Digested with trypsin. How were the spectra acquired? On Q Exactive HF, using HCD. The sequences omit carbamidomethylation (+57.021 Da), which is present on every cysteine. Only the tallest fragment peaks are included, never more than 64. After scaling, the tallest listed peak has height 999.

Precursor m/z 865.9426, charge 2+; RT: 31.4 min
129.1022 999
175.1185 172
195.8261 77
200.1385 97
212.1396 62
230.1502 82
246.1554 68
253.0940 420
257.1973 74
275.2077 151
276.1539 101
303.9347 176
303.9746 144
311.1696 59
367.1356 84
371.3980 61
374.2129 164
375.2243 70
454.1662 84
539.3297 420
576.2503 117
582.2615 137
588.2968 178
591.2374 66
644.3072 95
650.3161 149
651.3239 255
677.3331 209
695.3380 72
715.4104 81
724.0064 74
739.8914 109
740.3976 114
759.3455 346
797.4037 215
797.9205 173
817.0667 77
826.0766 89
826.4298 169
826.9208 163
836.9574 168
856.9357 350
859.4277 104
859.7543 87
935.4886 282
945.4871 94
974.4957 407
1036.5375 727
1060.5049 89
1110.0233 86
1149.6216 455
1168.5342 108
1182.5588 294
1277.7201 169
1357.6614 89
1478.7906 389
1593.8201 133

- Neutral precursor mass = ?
  1729.871 Da; that is (m/z − 1.00728) times 2.

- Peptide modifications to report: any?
  No, nothing to report.

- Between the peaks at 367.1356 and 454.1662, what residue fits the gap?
  The spacing comes out at 87.0306. That corresponds to serine (S), residue mass 87.0320.

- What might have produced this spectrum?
  HDGGSKITGYVIEAQR
ID confidence: 0.99

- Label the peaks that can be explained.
  175.1185	y(1)
253.0940	b(2)
367.1356	b(4)
374.2129	y(3)
454.1662	b(5)
582.2615	b(6)
677.3331	b(7)-H2O
695.3380	b(7)
715.4104	y(6)
739.8914	y(14)++
740.3976	y(14)++ 13C
797.4037	y(15)++
856.9357	parent-H2O++
935.4886	y(8)
1036.5375	y(9)
1149.6216	y(10)
1277.7201	y(11)
1357.6614	b(13)
1478.7906	y(14)
1593.8201	y(15)

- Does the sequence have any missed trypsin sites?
  After K6; 1 in total.

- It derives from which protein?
  Titin (Ttn, A2ASS6), residues 22779 to 22794.

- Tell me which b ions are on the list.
  b2, b4, b5, b6, b7 and b13.